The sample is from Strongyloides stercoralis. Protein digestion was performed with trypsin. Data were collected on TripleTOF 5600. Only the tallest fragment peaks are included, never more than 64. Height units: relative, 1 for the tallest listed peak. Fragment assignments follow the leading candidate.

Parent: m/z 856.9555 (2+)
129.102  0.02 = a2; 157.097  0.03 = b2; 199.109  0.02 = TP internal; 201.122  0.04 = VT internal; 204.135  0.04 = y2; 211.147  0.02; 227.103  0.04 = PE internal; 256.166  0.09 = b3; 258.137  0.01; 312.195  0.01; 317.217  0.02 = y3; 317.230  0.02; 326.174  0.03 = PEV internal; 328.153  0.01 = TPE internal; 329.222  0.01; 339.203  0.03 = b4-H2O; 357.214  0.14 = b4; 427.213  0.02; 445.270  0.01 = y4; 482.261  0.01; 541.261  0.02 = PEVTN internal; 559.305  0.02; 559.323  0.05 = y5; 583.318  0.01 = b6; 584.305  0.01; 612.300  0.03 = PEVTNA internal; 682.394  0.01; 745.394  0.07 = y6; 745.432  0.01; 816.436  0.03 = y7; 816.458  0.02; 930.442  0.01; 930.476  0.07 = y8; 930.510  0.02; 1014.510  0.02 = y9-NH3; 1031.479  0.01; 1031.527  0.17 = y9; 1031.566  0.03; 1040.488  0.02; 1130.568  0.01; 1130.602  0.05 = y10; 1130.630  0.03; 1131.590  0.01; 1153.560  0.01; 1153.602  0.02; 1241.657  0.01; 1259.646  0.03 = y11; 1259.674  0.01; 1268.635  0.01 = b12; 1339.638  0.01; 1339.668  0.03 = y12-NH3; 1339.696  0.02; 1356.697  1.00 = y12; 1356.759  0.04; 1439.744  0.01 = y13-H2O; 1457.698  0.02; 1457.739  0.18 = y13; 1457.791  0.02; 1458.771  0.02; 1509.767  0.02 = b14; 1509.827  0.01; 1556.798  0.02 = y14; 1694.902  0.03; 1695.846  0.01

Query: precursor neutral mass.
In daltons, 1711.896, from (m/z − 1.00728) × 2.

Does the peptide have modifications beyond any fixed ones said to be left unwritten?
No, there is none to report.

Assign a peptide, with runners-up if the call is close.
GVVTPEVTNAWNQIGK
Assignment confidence: secure, 99%
Runners-up: none close

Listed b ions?
b2, b3, b4, b6, b12 and b14.